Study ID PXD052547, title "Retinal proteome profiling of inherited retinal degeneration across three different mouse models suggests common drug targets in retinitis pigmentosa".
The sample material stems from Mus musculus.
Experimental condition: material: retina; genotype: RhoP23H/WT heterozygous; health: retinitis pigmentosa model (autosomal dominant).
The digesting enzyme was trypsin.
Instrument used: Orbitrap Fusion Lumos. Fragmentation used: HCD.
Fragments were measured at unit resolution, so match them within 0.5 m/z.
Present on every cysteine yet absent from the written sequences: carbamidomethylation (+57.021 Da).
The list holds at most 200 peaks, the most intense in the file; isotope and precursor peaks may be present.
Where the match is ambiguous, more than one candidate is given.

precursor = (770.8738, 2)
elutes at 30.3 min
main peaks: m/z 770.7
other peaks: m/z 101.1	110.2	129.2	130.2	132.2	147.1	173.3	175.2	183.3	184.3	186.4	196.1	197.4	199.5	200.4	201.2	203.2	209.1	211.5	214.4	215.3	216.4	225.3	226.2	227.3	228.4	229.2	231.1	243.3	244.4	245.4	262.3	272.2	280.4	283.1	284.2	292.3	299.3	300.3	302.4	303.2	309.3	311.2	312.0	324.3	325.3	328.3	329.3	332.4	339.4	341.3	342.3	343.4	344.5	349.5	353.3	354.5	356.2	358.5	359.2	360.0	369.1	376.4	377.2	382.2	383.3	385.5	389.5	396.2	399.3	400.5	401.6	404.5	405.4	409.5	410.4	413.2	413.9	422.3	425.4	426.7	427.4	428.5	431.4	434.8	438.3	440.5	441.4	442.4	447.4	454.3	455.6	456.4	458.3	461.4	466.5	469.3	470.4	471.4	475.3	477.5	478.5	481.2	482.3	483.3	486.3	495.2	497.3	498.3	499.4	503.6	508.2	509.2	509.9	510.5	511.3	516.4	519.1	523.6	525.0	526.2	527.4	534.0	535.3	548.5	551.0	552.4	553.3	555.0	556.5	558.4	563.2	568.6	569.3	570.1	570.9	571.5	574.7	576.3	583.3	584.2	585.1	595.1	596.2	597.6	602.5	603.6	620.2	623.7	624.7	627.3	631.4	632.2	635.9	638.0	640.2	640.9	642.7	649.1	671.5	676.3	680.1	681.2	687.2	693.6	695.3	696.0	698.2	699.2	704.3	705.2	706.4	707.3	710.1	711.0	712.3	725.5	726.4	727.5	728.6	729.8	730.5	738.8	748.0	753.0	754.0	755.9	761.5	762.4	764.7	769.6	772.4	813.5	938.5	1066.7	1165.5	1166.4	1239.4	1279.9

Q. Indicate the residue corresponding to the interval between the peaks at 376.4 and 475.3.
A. The gap equals 98.9 and corresponds to valine (V), which has a residue mass of 99.1.

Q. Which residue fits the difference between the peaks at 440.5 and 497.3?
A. Here the gap is 56.8, a match for glycine (G) with its residue mass of 57.0.

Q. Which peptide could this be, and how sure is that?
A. KSSHGSGSPLQVNQD
Certainty: very high, 99%
Lower-ranked matches: nothing close

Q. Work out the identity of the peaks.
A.
101.1	a1
110.2	Imm-H
262.3	y2
376.4	y3
377.2	y3 isotope
422.3	b4-H2O
440.5	b4
469.3	a5
475.3	y4
497.3	b5
534.0	b11++
556.5	a6
728.6	b8
729.8	b8 isotope
813.5	y7
1066.7	b11
1279.9	b13

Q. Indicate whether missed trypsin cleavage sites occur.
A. 1: after K1.

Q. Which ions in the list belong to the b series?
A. b4, b5, b8, b11 and b13.